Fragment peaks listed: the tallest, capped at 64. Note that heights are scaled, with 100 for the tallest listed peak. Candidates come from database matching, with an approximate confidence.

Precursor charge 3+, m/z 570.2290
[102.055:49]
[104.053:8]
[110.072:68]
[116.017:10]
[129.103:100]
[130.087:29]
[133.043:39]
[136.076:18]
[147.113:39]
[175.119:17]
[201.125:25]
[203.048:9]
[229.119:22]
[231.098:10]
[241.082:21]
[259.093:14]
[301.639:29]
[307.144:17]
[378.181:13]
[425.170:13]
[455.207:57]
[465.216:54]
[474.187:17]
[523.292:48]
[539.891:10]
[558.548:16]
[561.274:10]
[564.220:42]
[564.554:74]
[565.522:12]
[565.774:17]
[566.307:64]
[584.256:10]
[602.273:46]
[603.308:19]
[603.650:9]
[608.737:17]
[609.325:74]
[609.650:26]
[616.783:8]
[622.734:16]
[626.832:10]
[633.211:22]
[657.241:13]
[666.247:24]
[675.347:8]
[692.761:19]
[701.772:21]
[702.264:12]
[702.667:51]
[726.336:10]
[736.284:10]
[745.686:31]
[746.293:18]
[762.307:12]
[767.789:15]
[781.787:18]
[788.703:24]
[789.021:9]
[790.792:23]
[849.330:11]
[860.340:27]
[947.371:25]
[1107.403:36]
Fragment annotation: 147.113 = y1, 307.144 = y2, 378.181 = y3, 465.216 = y4, 602.273 = y5, 301.639 = y5++, 762.307 = y6, 849.330 = y7, 425.170 = y7++, 616.783 = y10++, 455.207 = y11+++, 633.211 = b5, 746.293 = b6, 860.340 = b7, 947.371 = b8, 474.187 = b8++, 1107.403 = b9, 622.734 = b10++, 666.247 = b11++, 701.772 = b12++, 781.787 = b13++, 129.103 = y1-H2O, 130.087 = y1-NH3, 584.256 = y5-H2O, 657.241 = b11-H2O++, 692.761 = b12-H2O++, 116.017 = a1, 203.048 = a2, 564.220 = precursor-H2O+++, 564.554 = precursor-NH3+++, 104.053 = imm. M, 110.072 = imm. H, 133.043 = imm. C(cam)
Match: C[Pyro-carbamidomethyl]SDMRLNSC[Carbamidomethyl]HSAC[Carbamidomethyl]K, probability 0.70
Precursor neutral mass: 1707.665 Da

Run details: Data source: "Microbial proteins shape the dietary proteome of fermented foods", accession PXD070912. enzyme=trypsin. Fragment spectra were generated by HCD and measured on Orbitrap Exploris 480.